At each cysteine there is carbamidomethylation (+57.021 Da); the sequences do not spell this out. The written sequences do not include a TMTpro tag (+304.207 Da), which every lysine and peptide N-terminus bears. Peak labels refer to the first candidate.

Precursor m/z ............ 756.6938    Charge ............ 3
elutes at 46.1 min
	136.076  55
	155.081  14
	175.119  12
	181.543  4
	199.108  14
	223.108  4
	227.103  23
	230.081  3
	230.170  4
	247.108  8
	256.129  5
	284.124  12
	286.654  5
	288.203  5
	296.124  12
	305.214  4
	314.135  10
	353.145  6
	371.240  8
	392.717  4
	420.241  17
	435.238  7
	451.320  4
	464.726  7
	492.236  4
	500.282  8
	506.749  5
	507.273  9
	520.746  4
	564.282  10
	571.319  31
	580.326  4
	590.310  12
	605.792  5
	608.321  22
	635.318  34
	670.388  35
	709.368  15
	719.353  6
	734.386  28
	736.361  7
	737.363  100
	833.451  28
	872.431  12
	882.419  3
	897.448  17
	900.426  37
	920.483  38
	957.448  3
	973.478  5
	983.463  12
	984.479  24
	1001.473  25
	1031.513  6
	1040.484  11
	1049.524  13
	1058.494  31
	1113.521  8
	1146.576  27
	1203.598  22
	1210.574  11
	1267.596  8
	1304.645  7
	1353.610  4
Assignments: 175.12 = y1; 288.20 = y2; 435.24 = y3; 564.28 = y4; 635.32 = y5; 734.39 = y6; 897.45 = y7; 984.48 = y8; 1113.52 = y9; 1210.57 = y10; 605.79 = y10²⁺; 1267.60 = y11; 420.24 = b1; 507.27 = b2; 608.32 = b3; 737.36 = b4; 900.43 = b5; 1001.47 = b6; 1058.49 = b7; 371.24 = y3-CH4SO; 500.28 = y4-CH4SO; 571.32 = y5-CH4SO; 670.39 = y6-CH4SO; 833.45 = y7-CH4SO; 920.48 = y8-CH4SO; 1049.52 = y9-CH4SO; 1146.58 = y10-CH4SO; 1203.60 = y11-CH4SO; 1304.65 = y12-CH4SO; 590.31 = b3-H2O; 719.35 = b4-H2O; 882.42 = b5-H2O; 983.46 = b6-H2O; 1040.48 = b7-H2O; 1353.61 = b10-H2O; 580.33 = a3; 709.37 = a4; 872.43 = a5; 973.48 = a6; 155.08 = internal GP; 199.11 = internal PE-CO; 227.10 = internal PE; 256.13 = internal TGP; 284.12 = internal GPE; 296.12 = internal PES-H2O; 314.14 = internal PES; 136.08 = Y immonium; 305.21 = intact tag
Possible identities:
* DSTEYTGPESYVAEM[+15.9949]IR: 0.99
Mods: oxidation on M15
Elemental formula: C91[13C]7H151N21[15N]2O36S
Precursor mass error: +0.3 ppm
Share of listed intensity explained: 92%
Cleavages seen: 16 of 16
From protein: Inositol 1,4,5-trisphosphate-gated calcium channel ITPR1 (Itpr1, P11881)
Protein positions: 2651-2667
Residues whose order the peaks leave open: none

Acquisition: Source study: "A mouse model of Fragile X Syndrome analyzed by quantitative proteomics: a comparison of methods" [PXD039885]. The sample derives from Mus musculus. Recorded for this sample: material: cerebellum; tmt mix: wild type and Fmr1 knockout. Proteins were proteolysed with trypsin. Acquisition: HCD on Orbitrap Eclipse.